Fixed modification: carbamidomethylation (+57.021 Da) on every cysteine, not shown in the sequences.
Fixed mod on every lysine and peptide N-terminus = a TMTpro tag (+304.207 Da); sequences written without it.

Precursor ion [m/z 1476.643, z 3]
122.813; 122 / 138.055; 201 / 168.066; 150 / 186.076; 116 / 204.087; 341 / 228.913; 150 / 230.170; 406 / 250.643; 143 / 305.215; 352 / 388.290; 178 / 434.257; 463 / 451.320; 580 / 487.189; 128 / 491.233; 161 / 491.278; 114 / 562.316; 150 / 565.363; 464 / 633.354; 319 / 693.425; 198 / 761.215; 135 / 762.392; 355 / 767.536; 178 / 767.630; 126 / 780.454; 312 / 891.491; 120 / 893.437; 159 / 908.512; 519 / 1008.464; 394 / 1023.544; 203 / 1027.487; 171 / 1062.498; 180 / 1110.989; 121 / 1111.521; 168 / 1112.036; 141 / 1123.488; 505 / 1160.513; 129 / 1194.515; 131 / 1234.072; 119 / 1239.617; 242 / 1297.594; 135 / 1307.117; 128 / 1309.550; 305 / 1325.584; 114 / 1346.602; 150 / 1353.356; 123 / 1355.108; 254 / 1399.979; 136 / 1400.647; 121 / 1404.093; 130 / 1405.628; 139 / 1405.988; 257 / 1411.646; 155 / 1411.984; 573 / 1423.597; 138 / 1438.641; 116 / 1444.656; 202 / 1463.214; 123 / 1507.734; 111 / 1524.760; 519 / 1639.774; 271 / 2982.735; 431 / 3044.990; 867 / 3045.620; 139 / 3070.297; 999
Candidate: EQAEMDDADNS[Phospho]EKS[Phospho]VNEENGEVSEDQSQNK
Conf.: very high
Modifications: phosphorylation on S11 and phosphorylation on S14 | Chemical formula: C153[13C]21H280N42[15N]6O79P2S | Calculated monoisotopic mass: 4426.9091 Da | Intensity explained: 44% | Bond coverage: 18 of 29 | Precursor neutral mass: 4426.907 Da | Order taken from the database: S11-N19, G20-V22, S23-E24
Fragment matches:
122.813; 122 = ? / 138.055; 201 = ? / 168.066; 150 = ? / 186.076; 116 = ? / 204.087; 341 = ? / 228.913; 150 = ? / 230.170; 406 = ? / 250.643; 143 = ? / 305.215; 352 = tag ion / 388.290; 178 = ? / 434.257; 463 = b1 / 451.320; 580 = y1 / 487.189; 128 = ? / 491.233; 161 = ? / 491.278; 114 = ? / 562.316; 150 = b2 / 565.363; 464 = y2 / 633.354; 319 = b3 / 693.425; 198 = y3 / 761.215; 135 = ? / 762.392; 355 = b4 / 767.536; 178 = ? / 767.630; 126 = ? / 780.454; 312 = y4 / 891.491; 120 = y5-NH3 / 893.437; 159 = b5 / 908.512; 519 = y5 / 1008.464; 394 = b6 / 1023.544; 203 = y6 / 1027.487; 171 = b13-H3PO4^2 / 1062.498; 180 = ? / 1110.989; 121 = b14-H3PO4^2 / 1111.521; 168 = ? / 1112.036; 141 = ? / 1123.488; 505 = b7 / 1160.513; 129 = b15-H3PO4^2 / 1194.515; 131 = b8 / 1234.072; 119 = ? / 1239.617; 242 = y8 / 1297.594; 135 = ? / 1307.117; 128 = ? / 1309.550; 305 = b9 / 1325.584; 114 = ? / 1346.602; 150 = ? / 1353.356; 123 = ? / 1355.108; 254 = ? / 1399.979; 136 = ? / 1400.647; 121 = ? / 1404.093; 130 = ? / 1405.628; 139 = ? / 1405.988; 257 = ? / 1411.646; 155 = ? / 1411.984; 573 = ? / 1423.597; 138 = b10 / 1438.641; 116 = ? / 1444.656; 202 = ? / 1463.214; 123 = ? / 1507.734; 111 = y11-NH3 / 1524.760; 519 = y11 / 1639.774; 271 = ? / 2982.735; 431 = ? / 3044.990; 867 = ? / 3045.620; 139 = ? / 3070.297; 999 = ?

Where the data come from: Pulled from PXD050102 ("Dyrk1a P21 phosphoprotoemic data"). Source organism: Mus musculus. The study characterises knock-in mice carrying a human autism-linked Dyrk1a frameshift mutation (I48K) and tests whether early chronic lithium treatment rescues their phenotypes. Whole-brain phospho-proteomes were compared between wild-type and mutant mice, vehicle- or lithium-treated, at postnatal day 21. Only two fraction runs are deposited, so each run likely holds several conditions. Sample conditions: material: whole brain; time: postnatal day 21; extract: phosphopeptide immunoaffinity enrichment. Proteins were subjected to digestion with trypsin. Measured on Orbitrap Fusion (HCD).